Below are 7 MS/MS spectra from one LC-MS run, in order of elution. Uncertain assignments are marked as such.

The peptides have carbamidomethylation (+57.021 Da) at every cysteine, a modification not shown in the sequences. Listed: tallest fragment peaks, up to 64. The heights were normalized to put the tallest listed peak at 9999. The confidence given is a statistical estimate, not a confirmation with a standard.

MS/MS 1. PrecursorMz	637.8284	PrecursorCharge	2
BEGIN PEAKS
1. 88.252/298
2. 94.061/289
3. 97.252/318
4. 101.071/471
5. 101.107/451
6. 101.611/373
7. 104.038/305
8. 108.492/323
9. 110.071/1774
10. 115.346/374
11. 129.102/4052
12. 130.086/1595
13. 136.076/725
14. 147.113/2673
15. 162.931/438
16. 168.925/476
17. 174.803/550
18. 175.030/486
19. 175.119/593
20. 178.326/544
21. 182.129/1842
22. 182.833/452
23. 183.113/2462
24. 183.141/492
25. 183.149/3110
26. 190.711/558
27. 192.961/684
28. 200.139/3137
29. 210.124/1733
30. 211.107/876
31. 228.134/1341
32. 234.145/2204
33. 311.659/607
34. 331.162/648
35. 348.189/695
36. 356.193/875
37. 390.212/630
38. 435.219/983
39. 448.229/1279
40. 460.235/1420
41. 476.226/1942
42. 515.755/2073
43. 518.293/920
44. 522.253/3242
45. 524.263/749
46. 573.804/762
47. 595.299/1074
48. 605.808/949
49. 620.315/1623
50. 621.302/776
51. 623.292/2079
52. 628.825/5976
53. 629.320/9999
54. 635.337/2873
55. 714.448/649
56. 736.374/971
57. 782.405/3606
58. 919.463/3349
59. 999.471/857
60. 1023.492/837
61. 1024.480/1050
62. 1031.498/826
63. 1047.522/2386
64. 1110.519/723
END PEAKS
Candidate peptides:
1. QVQHFLSSNSK: 99%
Chemical formula: C55H87N17O18
Peaks accounted for:
BEGIN PEAKS
1. 88.252/298 "?"
2. 94.061/289 "?"
3. 97.252/318 "?"
4. 101.071/471 "a1"
5. 101.107/451 "imm. K"
6. 101.611/373 "?"
7. 104.038/305 "?"
8. 108.492/323 "?"
9. 110.071/1774 "imm. H"
10. 115.346/374 "?"
11. 129.102/4052 "y1-H2O"
12. 130.086/1595 "y1-NH3"
13. 136.076/725 "?"
14. 147.113/2673 "y1"
15. 162.931/438 "?"
16. 168.925/476 "?"
17. 174.803/550 "?"
18. 175.030/486 "?"
19. 175.119/593 "?"
20. 178.326/544 "?"
21. 182.129/1842 "?"
22. 182.833/452 "?"
23. 183.113/2462 "?"
24. 183.141/492 "?"
25. 183.149/3110 "?"
26. 190.711/558 "?"
27. 192.961/684 "?"
28. 200.139/3137 "a2"
29. 210.124/1733 "b2-H2O"
30. 211.107/876 "b2-NH3"
31. 228.134/1341 "b2"
32. 234.145/2204 "y2"
33. 311.659/607 "b5-H2O^2+"
34. 331.162/648 "y3-NH3"
35. 348.189/695 "y3"
36. 356.193/875 "b3"
37. 390.212/630 "?"
38. 435.219/983 "y4"
39. 448.229/1279 "?"
40. 460.235/1420 "y8^2+"
41. 476.226/1942 "b4-NH3"
42. 515.755/2073 "y9-NH3^2+"
43. 518.293/920 "?"
44. 522.253/3242 "y5"
45. 524.263/749 "y9^2+"
46. 573.804/762 "y10^2+"
47. 595.299/1074 "?"
48. 605.808/949 "?"
49. 620.315/1623 "?"
50. 621.302/776 "?"
51. 623.292/2079 "b5-NH3"
52. 628.825/5976 "precursor-H2O^2+"
53. 629.320/9999 "precursor-NH3^2+"
54. 635.337/2873 "y6"
55. 714.448/649 "?"
56. 736.374/971 "b6-NH3"
57. 782.405/3606 "y7"
58. 919.463/3349 "y8"
59. 999.471/857 "?"
60. 1023.492/837 "b9-H2O"
61. 1024.480/1050 "b9-NH3"
62. 1031.498/826 "?"
63. 1047.522/2386 "y9"
64. 1110.519/723 "?"
END PEAKS

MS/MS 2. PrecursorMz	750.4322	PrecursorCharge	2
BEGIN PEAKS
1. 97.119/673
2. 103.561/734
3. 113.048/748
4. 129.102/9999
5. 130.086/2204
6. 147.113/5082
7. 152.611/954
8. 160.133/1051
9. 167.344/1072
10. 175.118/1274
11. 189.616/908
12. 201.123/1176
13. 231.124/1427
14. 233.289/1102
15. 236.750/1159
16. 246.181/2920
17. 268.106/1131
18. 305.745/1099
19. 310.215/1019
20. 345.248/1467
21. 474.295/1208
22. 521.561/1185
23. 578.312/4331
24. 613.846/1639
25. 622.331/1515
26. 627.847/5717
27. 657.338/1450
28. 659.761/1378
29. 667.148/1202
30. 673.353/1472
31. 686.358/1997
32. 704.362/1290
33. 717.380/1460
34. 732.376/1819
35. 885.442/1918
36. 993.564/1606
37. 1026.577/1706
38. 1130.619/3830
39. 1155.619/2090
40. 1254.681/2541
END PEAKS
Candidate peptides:
1. GAIKHDKYIEVVK: 99%
Chemical formula: C69H114N18O19
Peaks accounted for:
BEGIN PEAKS
1. 97.119/673 "?"
2. 103.561/734 "?"
3. 113.048/748 "?"
4. 129.102/9999 "y1-H2O"
5. 130.086/2204 "y1-NH3"
6. 147.113/5082 "y1"
7. 152.611/954 "?"
8. 160.133/1051 "?"
9. 167.344/1072 "?"
10. 175.118/1274 "?"
11. 189.616/908 "?"
12. 201.123/1176 "?"
13. 231.124/1427 "?"
14. 233.289/1102 "?"
15. 236.750/1159 "?"
16. 246.181/2920 "y2"
17. 268.106/1131 "?"
18. 305.745/1099 "?"
19. 310.215/1019 "?"
20. 345.248/1467 "y3"
21. 474.295/1208 "y4"
22. 521.561/1185 "?"
23. 578.312/4331 "b10^2+"
24. 613.846/1639 "?"
25. 622.331/1515 "b6"
26. 627.847/5717 "b11^2+"
27. 657.338/1450 "?"
28. 659.761/1378 "?"
29. 667.148/1202 "?"
30. 673.353/1472 "?"
31. 686.358/1997 "?"
32. 704.362/1290 "?"
33. 717.380/1460 "?"
34. 732.376/1819 "?"
35. 885.442/1918 "?"
36. 993.564/1606 "y8"
37. 1026.577/1706 "b9"
38. 1130.619/3830 "y9"
39. 1155.619/2090 "b10"
40. 1254.681/2541 "b11"
END PEAKS

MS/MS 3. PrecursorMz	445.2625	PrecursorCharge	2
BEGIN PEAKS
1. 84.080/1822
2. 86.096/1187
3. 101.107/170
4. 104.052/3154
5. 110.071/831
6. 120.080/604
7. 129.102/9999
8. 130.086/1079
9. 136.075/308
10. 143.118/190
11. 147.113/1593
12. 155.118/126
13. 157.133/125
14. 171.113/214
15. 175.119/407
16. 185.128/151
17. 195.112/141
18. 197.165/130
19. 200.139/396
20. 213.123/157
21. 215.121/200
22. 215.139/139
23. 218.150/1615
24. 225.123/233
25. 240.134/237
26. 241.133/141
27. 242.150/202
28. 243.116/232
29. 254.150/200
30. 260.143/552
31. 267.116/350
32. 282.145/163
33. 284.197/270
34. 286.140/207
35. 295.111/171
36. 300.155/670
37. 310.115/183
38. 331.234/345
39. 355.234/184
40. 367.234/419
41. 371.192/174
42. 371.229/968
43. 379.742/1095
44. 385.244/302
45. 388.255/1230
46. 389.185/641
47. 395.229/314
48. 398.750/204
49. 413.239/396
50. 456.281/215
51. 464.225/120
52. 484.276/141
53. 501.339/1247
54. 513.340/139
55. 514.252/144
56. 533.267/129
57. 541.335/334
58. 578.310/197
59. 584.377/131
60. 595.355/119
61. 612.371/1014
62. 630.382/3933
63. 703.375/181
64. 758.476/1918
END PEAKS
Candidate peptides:
1. MKELGLAK: 99%
Chemical formula: C39H72N10O11S
Peaks accounted for:
BEGIN PEAKS
1. 84.080/1822 "imm. K-NH3"
2. 86.096/1187 "imm. L/I"
3. 101.107/170 "imm. K"
4. 104.052/3154 "imm. M"
5. 110.071/831 "?"
6. 120.080/604 "?"
7. 129.102/9999 "y1-H2O"
8. 130.086/1079 "y1-NH3"
9. 136.075/308 "?"
10. 143.118/190 "int(LG-CO)"
11. 147.113/1593 "y1"
12. 155.118/126 "?"
13. 157.133/125 "int(LA-CO)"
14. 171.113/214 "int(LG)"
15. 175.119/407 "?"
16. 185.128/151 "int(LA)"
17. 195.112/141 "?"
18. 197.165/130 "?"
19. 200.139/396 "y2-H2O"
20. 213.123/157 "?"
21. 215.121/200 "?"
22. 215.139/139 "?"
23. 218.150/1615 "y2"
24. 225.123/233 "?"
25. 240.134/237 "?"
26. 241.133/141 "?"
27. 242.150/202 "int(GLA)"
28. 243.116/232 "b2-NH3"
29. 254.150/200 "?"
30. 260.143/552 "b2"
31. 267.116/350 "?"
32. 282.145/163 "int(ELG-H2O)"
33. 284.197/270 "int(LGL)"
34. 286.140/207 "?"
35. 295.111/171 "?"
36. 300.155/670 "int(ELG)"
37. 310.115/183 "?"
38. 331.234/345 "y3"
39. 355.234/184 "int(LGLA)"
40. 367.234/419 "?"
41. 371.192/174 "?"
42. 371.229/968 "y4-NH3"
43. 379.742/1095 "y7^2+"
44. 385.244/302 "?"
45. 388.255/1230 "y4"
46. 389.185/641 "b3"
47. 395.229/314 "?"
48. 398.750/204 "?"
49. 413.239/396 "int(ELGL)"
50. 456.281/215 "?"
51. 464.225/120 "?"
52. 484.276/141 "?"
53. 501.339/1247 "y5"
54. 513.340/139 "?"
55. 514.252/144 "?"
56. 533.267/129 "?"
57. 541.335/334 "?"
58. 578.310/197 "?"
59. 584.377/131 "?"
60. 595.355/119 "?"
61. 612.371/1014 "y6-H2O"
62. 630.382/3933 "y6"
63. 703.375/181 "?"
64. 758.476/1918 "y7"
END PEAKS

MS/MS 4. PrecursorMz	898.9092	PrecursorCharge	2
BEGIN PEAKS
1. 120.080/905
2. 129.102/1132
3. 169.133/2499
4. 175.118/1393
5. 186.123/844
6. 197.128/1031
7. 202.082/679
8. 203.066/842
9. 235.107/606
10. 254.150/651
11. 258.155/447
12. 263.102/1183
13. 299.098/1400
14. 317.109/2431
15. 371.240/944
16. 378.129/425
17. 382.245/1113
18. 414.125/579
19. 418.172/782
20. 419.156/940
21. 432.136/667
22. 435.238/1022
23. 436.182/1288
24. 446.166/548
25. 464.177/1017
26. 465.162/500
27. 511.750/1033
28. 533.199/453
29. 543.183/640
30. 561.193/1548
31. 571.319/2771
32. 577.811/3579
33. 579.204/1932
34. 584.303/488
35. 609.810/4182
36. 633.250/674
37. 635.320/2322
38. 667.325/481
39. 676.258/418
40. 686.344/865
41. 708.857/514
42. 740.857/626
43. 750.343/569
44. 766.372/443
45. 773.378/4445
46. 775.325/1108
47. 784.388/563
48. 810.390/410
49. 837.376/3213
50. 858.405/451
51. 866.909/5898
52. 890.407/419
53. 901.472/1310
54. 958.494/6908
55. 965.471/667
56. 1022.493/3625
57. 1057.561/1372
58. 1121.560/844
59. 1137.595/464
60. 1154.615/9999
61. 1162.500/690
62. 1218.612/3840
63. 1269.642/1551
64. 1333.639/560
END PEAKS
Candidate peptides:
1. GGSDFDPVGKSDAEIM[+15.9949]R: 99%
Chemical formula: C74H117N21O29S
Peaks accounted for:
BEGIN PEAKS
1. 120.080/905 "imm. F"
2. 129.102/1132 "?"
3. 169.133/2499 "?"
4. 175.118/1393 "y1"
5. 186.123/844 "?"
6. 197.128/1031 "?"
7. 202.082/679 "b3"
8. 203.066/842 "?"
9. 235.107/606 "?"
10. 254.150/651 "int(PVG)"
11. 258.155/447 "y2-CH4SO"
12. 263.102/1183 "?"
13. 299.098/1400 "b4-H2O"
14. 317.109/2431 "b4"
15. 371.240/944 "y3-CH4SO"
16. 378.129/425 "int(DFD)"
17. 382.245/1113 "int(PVGK)"
18. 414.125/579 "?"
19. 418.172/782 "?"
20. 419.156/940 "?"
21. 432.136/667 "?"
22. 435.238/1022 "y3"
23. 436.182/1288 "a5"
24. 446.166/548 "b5-H2O"
25. 464.177/1017 "b5"
26. 465.162/500 "int(SDFD)"
27. 511.750/1033 "y9^2+"
28. 533.199/453 "?"
29. 543.183/640 "?"
30. 561.193/1548 "b6-H2O"
31. 571.319/2771 "y5-CH4SO"
32. 577.811/3579 "y11-CH4SO^2+"
33. 579.204/1932 "b6"
34. 584.303/488 "int(PVGKSD)"
35. 609.810/4182 "y11^2+"
36. 633.250/674 "?"
37. 635.320/2322 "y5"
38. 667.325/481 "y12^2+"
39. 676.258/418 "b7"
40. 686.344/865 "y6-CH4SO"
41. 708.857/514 "y13-CH4SO^2+"
42. 740.857/626 "y13^2+"
43. 750.343/569 "y6"
44. 766.372/443 "?"
45. 773.378/4445 "y7-CH4SO"
46. 775.325/1108 "b8"
47. 784.388/563 "?"
48. 810.390/410 "?"
49. 837.376/3213 "y7"
50. 858.405/451 "?"
51. 866.909/5898 "precursor-CH4SO^2+"
52. 890.407/419 "?"
53. 901.472/1310 "y8-CH4SO"
54. 958.494/6908 "y9-CH4SO"
55. 965.471/667 "y8"
56. 1022.493/3625 "y9"
57. 1057.561/1372 "y10-CH4SO"
58. 1121.560/844 "y10"
59. 1137.595/464 "?"
60. 1154.615/9999 "y11-CH4SO"
61. 1162.500/690 "b12"
62. 1218.612/3840 "y11"
63. 1269.642/1551 "y12-CH4SO"
64. 1333.639/560 "y12"
END PEAKS

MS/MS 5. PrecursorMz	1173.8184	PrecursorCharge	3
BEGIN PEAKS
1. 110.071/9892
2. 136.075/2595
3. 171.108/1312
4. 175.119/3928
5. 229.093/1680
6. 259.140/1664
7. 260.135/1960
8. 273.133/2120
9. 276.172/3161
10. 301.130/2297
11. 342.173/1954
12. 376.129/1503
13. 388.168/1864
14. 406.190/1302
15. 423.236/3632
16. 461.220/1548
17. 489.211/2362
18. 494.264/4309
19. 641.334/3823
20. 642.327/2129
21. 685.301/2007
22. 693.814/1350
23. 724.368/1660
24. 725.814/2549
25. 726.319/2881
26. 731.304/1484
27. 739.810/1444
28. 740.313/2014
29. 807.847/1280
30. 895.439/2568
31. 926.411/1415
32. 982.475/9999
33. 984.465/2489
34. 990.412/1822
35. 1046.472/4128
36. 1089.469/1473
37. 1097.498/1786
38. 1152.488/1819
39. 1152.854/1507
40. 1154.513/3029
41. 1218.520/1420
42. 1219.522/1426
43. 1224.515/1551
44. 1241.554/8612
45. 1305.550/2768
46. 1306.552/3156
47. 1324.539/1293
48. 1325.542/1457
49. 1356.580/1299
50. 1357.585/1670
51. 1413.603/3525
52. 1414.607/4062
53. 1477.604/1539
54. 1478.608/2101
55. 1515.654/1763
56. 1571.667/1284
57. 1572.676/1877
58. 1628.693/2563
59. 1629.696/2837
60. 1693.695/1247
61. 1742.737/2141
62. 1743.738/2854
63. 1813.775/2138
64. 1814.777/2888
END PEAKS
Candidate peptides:
1. GTVSFSEM[+15.9949]FSHCESLTTIYCNDAWNCSTAK: 60%
2. something else: 40%
Peaks accounted for:
BEGIN PEAKS
1. 110.071/9892 "imm. H"
2. 136.075/2595 "imm. Y"
3. 171.108/1312 "?"
4. 175.119/3928 "?"
5. 229.093/1680 "?"
6. 259.140/1664 "?"
7. 260.135/1960 "?"
8. 273.133/2120 "?"
9. 276.172/3161 "?"
10. 301.130/2297 "?"
11. 342.173/1954 "?"
12. 376.129/1503 "?"
13. 388.168/1864 "?"
14. 406.190/1302 "?"
15. 423.236/3632 "?"
16. 461.220/1548 "?"
17. 489.211/2362 "?"
18. 494.264/4309 "?"
19. 641.334/3823 "?"
20. 642.327/2129 "?"
21. 685.301/2007 "?"
22. 693.814/1350 "?"
23. 724.368/1660 "?"
24. 725.814/2549 "?"
25. 726.319/2881 "?"
26. 731.304/1484 "?"
27. 739.810/1444 "?"
28. 740.313/2014 "?"
29. 807.847/1280 "?"
30. 895.439/2568 "?"
31. 926.411/1415 "?"
32. 982.475/9999 "?"
33. 984.465/2489 "?"
34. 990.412/1822 "?"
35. 1046.472/4128 "?"
36. 1089.469/1473 "b10"
37. 1097.498/1786 "b19^2+"
38. 1152.488/1819 "precursor-CH4SO^3+"
39. 1152.854/1507 "?"
40. 1154.513/3029 "?"
41. 1218.520/1420 "?"
42. 1219.522/1426 "?"
43. 1224.515/1551 "?"
44. 1241.554/8612 "?"
45. 1305.550/2768 "?"
46. 1306.552/3156 "?"
47. 1324.539/1293 "y22-NH3^2+"
48. 1325.542/1457 "?"
49. 1356.580/1299 "?"
50. 1357.585/1670 "?"
51. 1413.603/3525 "?"
52. 1414.607/4062 "?"
53. 1477.604/1539 "b25^2+"
54. 1478.608/2101 "?"
55. 1515.654/1763 "?"
56. 1571.667/1284 "?"
57. 1572.676/1877 "?"
58. 1628.693/2563 "?"
59. 1629.696/2837 "?"
60. 1693.695/1247 "?"
61. 1742.737/2141 "?"
62. 1743.738/2854 "?"
63. 1813.775/2138 "?"
64. 1814.777/2888 "?"
END PEAKS

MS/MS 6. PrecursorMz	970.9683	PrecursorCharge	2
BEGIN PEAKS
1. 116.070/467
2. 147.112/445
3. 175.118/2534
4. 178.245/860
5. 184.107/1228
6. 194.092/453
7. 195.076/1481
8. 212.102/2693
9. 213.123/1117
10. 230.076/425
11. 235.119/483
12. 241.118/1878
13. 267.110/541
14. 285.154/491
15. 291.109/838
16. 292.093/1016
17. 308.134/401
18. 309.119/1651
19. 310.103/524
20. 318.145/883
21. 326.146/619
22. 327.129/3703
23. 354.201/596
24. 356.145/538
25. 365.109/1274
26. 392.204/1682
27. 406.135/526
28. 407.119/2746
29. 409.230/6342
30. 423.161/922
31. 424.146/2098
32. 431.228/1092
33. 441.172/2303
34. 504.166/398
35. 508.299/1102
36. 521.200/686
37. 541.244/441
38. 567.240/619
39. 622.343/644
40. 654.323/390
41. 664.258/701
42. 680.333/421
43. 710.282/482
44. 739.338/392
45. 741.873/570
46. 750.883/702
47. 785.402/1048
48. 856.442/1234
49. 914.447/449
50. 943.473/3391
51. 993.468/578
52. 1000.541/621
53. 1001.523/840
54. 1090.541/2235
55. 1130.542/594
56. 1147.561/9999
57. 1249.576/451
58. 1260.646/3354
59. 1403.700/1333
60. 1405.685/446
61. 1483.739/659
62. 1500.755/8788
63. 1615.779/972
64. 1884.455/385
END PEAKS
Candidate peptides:
1. NPNDPELGFSAYNIPHR: 90%
Chemical formula: C86H125N25O27
Peaks accounted for:
BEGIN PEAKS
1. 116.070/467 "?"
2. 147.112/445 "?"
3. 175.118/2534 "y1"
4. 178.245/860 "?"
5. 184.107/1228 "a2"
6. 194.092/453 "b2-H2O"
7. 195.076/1481 "b2-NH3"
8. 212.102/2693 "b2"
9. 213.123/1117 "?"
10. 230.076/425 "int(ND)"
11. 235.119/483 "int(PH)"
12. 241.118/1878 "?"
13. 267.110/541 "?"
14. 285.154/491 "?"
15. 291.109/838 "?"
16. 292.093/1016 "?"
17. 308.134/401 "b3-H2O"
18. 309.119/1651 "b3-NH3"
19. 310.103/524 "?"
20. 318.145/883 "?"
21. 326.146/619 "b3"
22. 327.129/3703 "int(PND)"
23. 354.201/596 "?"
24. 356.145/538 "?"
25. 365.109/1274 "?"
26. 392.204/1682 "y3-NH3"
27. 406.135/526 "?"
28. 407.119/2746 "?"
29. 409.230/6342 "y3"
30. 423.161/922 "b4-H2O"
31. 424.146/2098 "b4-NH3"
32. 431.228/1092 "?"
33. 441.172/2303 "b4"
34. 504.166/398 "?"
35. 508.299/1102 "?"
36. 521.200/686 "b5-NH3"
37. 541.244/441 "?"
38. 567.240/619 "?"
39. 622.343/644 "?"
40. 654.323/390 "?"
41. 664.258/701 "?"
42. 680.333/421 "?"
43. 710.282/482 "?"
44. 739.338/392 "?"
45. 741.873/570 "y13-H2O^2+"
46. 750.883/702 "y13^2+"
47. 785.402/1048 "?"
48. 856.442/1234 "?"
49. 914.447/449 "?"
50. 943.473/3391 "?"
51. 993.468/578 "?"
52. 1000.541/621 "?"
53. 1001.523/840 "?"
54. 1090.541/2235 "?"
55. 1130.542/594 "?"
56. 1147.561/9999 "?"
57. 1249.576/451 "?"
58. 1260.646/3354 "?"
59. 1403.700/1333 "y12"
60. 1405.685/446 "?"
61. 1483.739/659 "y13-NH3"
62. 1500.755/8788 "y13"
63. 1615.779/972 "y14"
64. 1884.455/385 "?"
END PEAKS

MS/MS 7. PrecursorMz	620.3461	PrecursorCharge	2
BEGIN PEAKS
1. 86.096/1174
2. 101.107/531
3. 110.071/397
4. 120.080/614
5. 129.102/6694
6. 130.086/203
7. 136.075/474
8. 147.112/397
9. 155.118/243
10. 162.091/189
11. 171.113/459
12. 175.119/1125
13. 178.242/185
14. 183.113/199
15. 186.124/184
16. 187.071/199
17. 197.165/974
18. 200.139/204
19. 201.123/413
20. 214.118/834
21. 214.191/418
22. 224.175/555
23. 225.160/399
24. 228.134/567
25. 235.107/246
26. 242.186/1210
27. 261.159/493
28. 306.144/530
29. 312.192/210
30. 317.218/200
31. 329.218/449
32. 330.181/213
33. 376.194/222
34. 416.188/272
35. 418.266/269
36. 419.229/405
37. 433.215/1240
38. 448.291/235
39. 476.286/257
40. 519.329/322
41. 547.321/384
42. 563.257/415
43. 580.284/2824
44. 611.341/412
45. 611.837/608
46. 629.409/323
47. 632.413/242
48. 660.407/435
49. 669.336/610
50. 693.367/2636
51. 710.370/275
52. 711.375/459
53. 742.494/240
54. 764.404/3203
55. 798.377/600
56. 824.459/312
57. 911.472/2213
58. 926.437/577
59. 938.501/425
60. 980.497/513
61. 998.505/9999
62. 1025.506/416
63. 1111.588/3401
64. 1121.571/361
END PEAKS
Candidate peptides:
1. KLSFAIFGSNR: 99%
Chemical formula: C57H90N16O15
Peaks accounted for:
BEGIN PEAKS
1. 86.096/1174 "imm. L/I"
2. 101.107/531 "a1"
3. 110.071/397 "?"
4. 120.080/614 "imm. F"
5. 129.102/6694 "?"
6. 130.086/203 "?"
7. 136.075/474 "?"
8. 147.112/397 "?"
9. 155.118/243 "?"
10. 162.091/189 "?"
11. 171.113/459 "?"
12. 175.119/1125 "y1"
13. 178.242/185 "?"
14. 183.113/199 "int(LS-H2O)"
15. 186.124/184 "?"
16. 187.071/199 "?"
17. 197.165/974 "?"
18. 200.139/204 "?"
19. 201.123/413 "int(LS)"
20. 214.118/834 "?"
21. 214.191/418 "a2"
22. 224.175/555 "b2-H2O"
23. 225.160/399 "b2-NH3"
24. 228.134/567 "?"
25. 235.107/246 "int(SF)"
26. 242.186/1210 "b2"
27. 261.159/493 "int(IF)"
28. 306.144/530 "int(SFA)"
29. 312.192/210 "b3-NH3"
30. 317.218/200 "?"
31. 329.218/449 "b3"
32. 330.181/213 "?"
33. 376.194/222 "y3"
34. 416.188/272 "y4-NH3"
35. 418.266/269 "?"
36. 419.229/405 "int(LSFA)"
37. 433.215/1240 "y4"
38. 448.291/235 "a4"
39. 476.286/257 "b4"
40. 519.329/322 "a5"
41. 547.321/384 "b5"
42. 563.257/415 "y5-NH3"
43. 580.284/2824 "y5"
44. 611.341/412 "precursor-H2O^2+"
45. 611.837/608 "precursor-NH3^2+"
46. 629.409/323 "?"
47. 632.413/242 "a6"
48. 660.407/435 "b6"
49. 669.336/610 "?"
50. 693.367/2636 "y6"
51. 710.370/275 "?"
52. 711.375/459 "?"
53. 742.494/240 "?"
54. 764.404/3203 "y7"
55. 798.377/600 "?"
56. 824.459/312 "?"
57. 911.472/2213 "y8"
58. 926.437/577 "?"
59. 938.501/425 "?"
60. 980.497/513 "y9-H2O"
61. 998.505/9999 "y9"
62. 1025.506/416 "?"
63. 1111.588/3401 "y10"
64. 1121.571/361 "?"
END PEAKS

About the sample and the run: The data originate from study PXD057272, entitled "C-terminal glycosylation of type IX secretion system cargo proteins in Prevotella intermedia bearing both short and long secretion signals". This sample is of Prevotella intermedia ATCC 25611 = DSM 20706 origin. Proteins were digested with trypsin. Mass spectrometer used: Orbitrap Fusion Lumos.